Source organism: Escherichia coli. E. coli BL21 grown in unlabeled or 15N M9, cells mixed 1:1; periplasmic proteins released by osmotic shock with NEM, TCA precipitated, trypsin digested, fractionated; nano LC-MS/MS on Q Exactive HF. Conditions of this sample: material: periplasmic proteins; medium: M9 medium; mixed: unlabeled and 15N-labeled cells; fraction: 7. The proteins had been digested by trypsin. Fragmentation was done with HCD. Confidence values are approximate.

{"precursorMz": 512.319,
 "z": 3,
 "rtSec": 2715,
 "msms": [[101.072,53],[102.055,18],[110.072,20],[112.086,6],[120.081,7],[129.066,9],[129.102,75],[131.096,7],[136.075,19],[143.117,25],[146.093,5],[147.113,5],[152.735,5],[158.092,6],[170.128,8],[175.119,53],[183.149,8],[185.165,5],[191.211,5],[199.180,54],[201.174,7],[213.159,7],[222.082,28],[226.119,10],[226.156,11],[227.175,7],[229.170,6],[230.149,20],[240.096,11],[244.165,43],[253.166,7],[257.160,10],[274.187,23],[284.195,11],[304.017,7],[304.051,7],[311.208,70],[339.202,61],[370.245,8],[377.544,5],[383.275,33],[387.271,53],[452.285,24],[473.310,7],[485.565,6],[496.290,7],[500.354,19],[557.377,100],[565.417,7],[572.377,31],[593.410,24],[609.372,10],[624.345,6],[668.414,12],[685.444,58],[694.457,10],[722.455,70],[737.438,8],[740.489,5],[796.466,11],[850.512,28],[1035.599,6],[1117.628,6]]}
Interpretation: LIRPLEQQGILVR, very high, 99%
Monoisotopic mass: 1533.9355 Da
Intensity explained: 50%
Backbone bonds with an ion: 10 of 12
Neutral mass: 1533.935 Da
Cleavage: one end was not made by the enzyme
Labelled peaks: imm(Q) = 101.07; imm(E) = 102.06; imm(R-NH3) = 112.09; y1-NH3 = 158.09; y1 = 175.12; int(LV-CO) = 185.17; a2 = 199.18; int(LV) = 213.16; b2 = 227.18; y2-NH3 = 257.16; y2 = 274.19; int(GIL) = 284.20; y3-NH3 = 370.25; b3 = 383.28; y3 = 387.27; int(RPLE) = 496.29; y4 = 500.35; y5 = 557.38; a5 = 565.42; b5 = 593.41; y6-NH3 = 668.41; a6 = 694.46; b6 = 722.46; y7-NH3 = 796.47; b7 = 850.51; b9 = 1035.60